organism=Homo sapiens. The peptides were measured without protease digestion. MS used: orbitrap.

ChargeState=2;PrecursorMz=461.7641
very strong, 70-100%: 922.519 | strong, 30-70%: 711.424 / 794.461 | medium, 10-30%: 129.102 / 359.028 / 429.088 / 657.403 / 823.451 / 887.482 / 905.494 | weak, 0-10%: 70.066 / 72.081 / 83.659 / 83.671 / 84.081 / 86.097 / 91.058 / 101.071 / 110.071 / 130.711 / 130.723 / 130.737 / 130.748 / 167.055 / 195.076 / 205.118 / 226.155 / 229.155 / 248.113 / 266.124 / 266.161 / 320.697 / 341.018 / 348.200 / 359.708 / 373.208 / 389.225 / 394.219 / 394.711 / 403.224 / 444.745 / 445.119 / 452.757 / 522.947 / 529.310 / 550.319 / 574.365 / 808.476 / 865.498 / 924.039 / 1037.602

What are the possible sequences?
GAHKRPASV (99%)

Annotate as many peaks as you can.
immonium P at 70.066; immonium V at 72.081; immonium K-NH3 at 84.081; a2 at 101.071; immonium H at 110.071; y2 at 205.118; b3-H2O at 248.113; b3 at 266.124; b7++ at 359.708; y4 at 373.208; y7-NH3++ at 389.225; b4 at 394.219; b8-NH3++ at 394.711; b8++ at 403.224; p-H2O++ at 452.757; y5 at 529.310; b5 at 550.319; y6 at 657.403; y7 at 794.461; y8 at 865.498; p at 922.519

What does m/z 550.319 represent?
Ion b5 is the peak at m/z 550.319: the first 5 residues (GAHKR), charge 1+.

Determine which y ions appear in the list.
y2, y4, y5, y6, y7 and y8.